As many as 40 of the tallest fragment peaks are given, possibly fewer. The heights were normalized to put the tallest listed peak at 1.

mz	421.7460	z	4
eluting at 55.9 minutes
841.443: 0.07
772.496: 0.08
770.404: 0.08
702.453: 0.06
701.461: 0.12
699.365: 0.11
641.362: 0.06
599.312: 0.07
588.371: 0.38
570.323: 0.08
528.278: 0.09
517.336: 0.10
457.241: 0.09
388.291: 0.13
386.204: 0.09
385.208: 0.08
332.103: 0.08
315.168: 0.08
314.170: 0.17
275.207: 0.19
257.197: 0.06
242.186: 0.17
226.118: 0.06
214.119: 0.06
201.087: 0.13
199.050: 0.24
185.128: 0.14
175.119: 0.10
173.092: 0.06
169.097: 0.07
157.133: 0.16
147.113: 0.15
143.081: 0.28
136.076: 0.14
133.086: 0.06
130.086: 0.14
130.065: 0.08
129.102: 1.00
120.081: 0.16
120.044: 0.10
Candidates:
#1 AAAAKDALEAAIAEIKK	99%
Modifications: none | Elemental formula: C74H130N20O24 | Monoisotopic mass: 1682.9567 Da | Order taken from the database: A4-D6, L8-E9
Assigned peaks: 129.102 (y1-H2O), 130.086 (y1-NH3), 143.081 (b2), 147.113 (y1), 214.119 (b3), 257.197 (y2-H2O), 275.207 (y2), 314.170 (int(ALE)), 315.168 (int(AKD)), 385.208 (int(ALEA)), 386.204 (int(AAKD)), 388.291 (y3), 517.336 (y4), 528.278 (b6), 588.371 (y5), 599.312 (b7), 701.461 (y6), 772.496 (y7), 841.443 (b9)

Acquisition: The peptides come from proteins digested with trypsin. The instrument was Q Exactive, and the fragmentation method was HCD.